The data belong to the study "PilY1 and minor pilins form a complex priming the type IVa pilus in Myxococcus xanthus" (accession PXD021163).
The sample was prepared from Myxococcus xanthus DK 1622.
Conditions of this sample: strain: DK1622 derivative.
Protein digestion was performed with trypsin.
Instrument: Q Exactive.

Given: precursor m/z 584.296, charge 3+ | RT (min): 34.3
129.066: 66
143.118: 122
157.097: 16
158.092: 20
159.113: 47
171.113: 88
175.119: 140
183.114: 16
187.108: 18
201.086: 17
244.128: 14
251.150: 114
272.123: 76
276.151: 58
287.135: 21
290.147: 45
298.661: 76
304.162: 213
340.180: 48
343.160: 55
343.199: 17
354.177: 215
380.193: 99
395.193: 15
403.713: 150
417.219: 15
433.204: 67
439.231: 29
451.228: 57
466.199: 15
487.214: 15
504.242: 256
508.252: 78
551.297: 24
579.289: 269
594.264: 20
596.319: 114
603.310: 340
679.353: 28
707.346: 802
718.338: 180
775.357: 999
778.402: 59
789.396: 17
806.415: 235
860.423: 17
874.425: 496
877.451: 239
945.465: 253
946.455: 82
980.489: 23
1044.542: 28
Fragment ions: 129.066: internal AG, 143.118: internal VA-CO, 157.097: internal VG, 158.092: y1-NH3, 171.113: internal VA, 175.119: y1, 201.086: internal EA, 251.150: b2, 272.123: internal VGD, 287.135: y2-NH3, 290.147: b6^2+, 304.162: y2, 343.160: internal AVGD, 354.177: b7^2+, 380.193: b3, 403.713: b8^2+, 433.204: y3, 439.231: b9^2+, 451.228: b4, 487.214: y4-NH3, 504.242: y4, 508.252: b5, 551.297: a6, 579.289: b6, 603.310: y5, 679.353: a7, 707.346: b7, 718.338: y6, 775.357: y7, 789.396: b8-NH3, 806.415: b8, 860.423: b9-NH3, 874.425: y8, 877.451: b9, 945.465: y9
Likeliest peptide: LHEAGAQVAVGDVAEER (99%)
Modified residues: none | Elemental formula: C73H119N23O27 | Matched intensity: 90% | Bond coverage: 15 of 16 | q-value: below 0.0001 | Measured neutral mass: 1749.866 Da